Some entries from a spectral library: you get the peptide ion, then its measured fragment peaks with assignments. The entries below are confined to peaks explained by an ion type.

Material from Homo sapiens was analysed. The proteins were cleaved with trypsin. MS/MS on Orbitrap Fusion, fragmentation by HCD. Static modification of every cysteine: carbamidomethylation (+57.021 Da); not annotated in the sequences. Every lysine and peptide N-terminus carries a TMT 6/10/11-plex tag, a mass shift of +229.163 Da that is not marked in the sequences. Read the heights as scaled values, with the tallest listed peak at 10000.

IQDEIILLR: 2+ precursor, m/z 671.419
{112.087, 421} "imm(R-NH3)"
{158.092, 902} "y1-NH3"
{175.119, 8849} "y1"
{199.180, 771} "int. II-CO"
{227.175, 776} "int. II"
{230.170, 6873} "cleaved tag"
{271.176, 2205} "y2-NH3"
{288.203, 1064} "y2"
{315.259, 2849} "a1"
{343.254, 4135} "b1"
{373.136, 421} "int. QDE"
{384.260, 1321} "y3-NH3"
{401.288, 953} "y3"
{471.314, 1563} "b2"
{486.220, 397} "int. QDEI"
{514.368, 622} "y4"
{586.340, 6645} "b3"
{627.455, 2145} "y5"
{662.415, 1117} "p-H2O^2+"
{662.912, 1501} "p-NH3^2+"
{687.385, 880} "a4"
{715.383, 6687} "b4"
{756.497, 7336} "y6"
{800.470, 795} "a5"
{828.467, 9622} "b5"
{871.525, 2019} "y7"
{913.553, 514} "a6"
{941.551, 10000} "b6"
{981.573, 724} "y8-H2O"
{982.574, 796} "y8-H2O isotope"
{999.584, 5942} "y8"
{1054.635, 5981} "b7"
Posterior probability: 99%

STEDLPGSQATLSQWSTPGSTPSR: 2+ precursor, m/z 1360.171
{175.119, 262} "y1"
{230.170, 1011} "cleaved tag"
{289.207, 208} "a1"
{317.202, 557} "b1"
{342.177, 409} "y3-NH3"
{359.204, 772} "y3"
{390.255, 204} "a2"
{418.250, 402} "b2"
{460.250, 239} "y4"
{519.299, 313} "a3"
{547.292, 945} "b3"
{604.304, 151} "y6"
{644.309, 251} "b4-H2O"
{662.320, 10000} "b4"
{684.332, 526} "y7-NH3"
{701.358, 2399} "y7"
{747.408, 540} "a5"
{775.404, 4028} "b5"
{802.407, 594} "y8"
{872.464, 300} "b6"
{889.440, 1027} "y9"
{929.476, 394} "b7"
{988.518, 144} "a8"
{1016.511, 445} "b8"
{1075.518, 837} "y10"
{1116.570, 172} "a9"
{1126.558, 176} "b9-H2O"
{1144.567, 546} "b9"
{1203.576, 340} "y11"
{1215.608, 545} "b10"
{1290.608, 1196} "y12"
{1316.652, 516} "b11"
{1351.167, 1310} "p-H2O^2+"
{1403.691, 508} "y13"
{1411.727, 177} "b12-H2O"
{1429.737, 335} "b12"
{1504.742, 577} "y14"
{1516.771, 211} "b13"
{1575.773, 645} "y15"
{1644.829, 246} "b14"
{1703.839, 228} "y16"
{1790.870, 159} "y17"
{1830.901, 150} "b15"
{1847.884, 206} "y18"
{1848.889, 289} "y18 isotope"
{1900.916, 307} "b16-NH3"
{1926.931, 142} "y19-H2O"
{1927.921, 365} "y19-NH3"
{1944.940, 2548} "y19"
Posterior probability: 99%